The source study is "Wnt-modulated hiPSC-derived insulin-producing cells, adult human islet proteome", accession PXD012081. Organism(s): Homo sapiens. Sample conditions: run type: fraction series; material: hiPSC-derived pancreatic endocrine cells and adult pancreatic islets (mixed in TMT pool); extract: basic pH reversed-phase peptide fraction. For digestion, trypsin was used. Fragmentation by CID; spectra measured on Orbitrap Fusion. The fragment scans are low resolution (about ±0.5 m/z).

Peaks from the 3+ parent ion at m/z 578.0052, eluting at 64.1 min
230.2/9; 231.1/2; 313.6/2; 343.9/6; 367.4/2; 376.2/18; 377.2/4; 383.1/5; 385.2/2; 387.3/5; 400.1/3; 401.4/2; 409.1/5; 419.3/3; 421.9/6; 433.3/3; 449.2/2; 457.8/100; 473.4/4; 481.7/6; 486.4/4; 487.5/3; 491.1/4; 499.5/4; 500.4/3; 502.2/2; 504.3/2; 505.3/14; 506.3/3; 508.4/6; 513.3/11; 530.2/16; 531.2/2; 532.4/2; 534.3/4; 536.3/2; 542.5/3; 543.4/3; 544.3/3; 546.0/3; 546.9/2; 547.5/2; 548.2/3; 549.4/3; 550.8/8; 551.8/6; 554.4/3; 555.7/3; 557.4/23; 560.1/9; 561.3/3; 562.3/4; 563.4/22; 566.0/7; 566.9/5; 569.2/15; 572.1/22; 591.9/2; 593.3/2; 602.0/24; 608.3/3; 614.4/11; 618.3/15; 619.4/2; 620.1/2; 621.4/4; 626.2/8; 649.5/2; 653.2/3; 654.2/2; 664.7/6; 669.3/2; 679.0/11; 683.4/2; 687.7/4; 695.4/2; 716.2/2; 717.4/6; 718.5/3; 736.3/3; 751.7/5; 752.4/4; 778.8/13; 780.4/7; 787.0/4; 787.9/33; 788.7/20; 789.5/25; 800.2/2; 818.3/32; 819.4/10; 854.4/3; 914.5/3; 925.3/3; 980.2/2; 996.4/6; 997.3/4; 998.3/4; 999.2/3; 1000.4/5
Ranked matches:
1. [TMT6plex]-ANDRLDTVLEK[TMT6plex], very high
Elemental formula: C69[13C]8H132N18[15N]2O24; Monoisotopic mass: 1730.9932 Da; Mass error: +0.3 ppm; Bond coverage: 6 of 10; Protein: Microtubule-associated protein 2 (MAP2, P11137); Residues: 956-966; Organism: Homo sapiens; Neutral mass: 1730.994 Da; Residues the ladder does not order: A1-D3, R4-D6
Peaks accounted for: 457.8 b6++, 818.3 y5+, 602.0 y8++, 572.1 p-H2O+++, 376.2 y1+, 530.2 b3+, 618.3 y3+, 505.3 y2+, 679.0 b10++, 513.3 b3-NH3+, 614.4 b9++, 819.4 y5+ iso1, 717.4 y4+, 377.2 y1+ iso1, 506.3 y2+ iso1, 718.5 y4+ iso1, 914.5 b6+, 619.4 y3+ iso1, 502.2 a3+, 531.2 b3+ iso1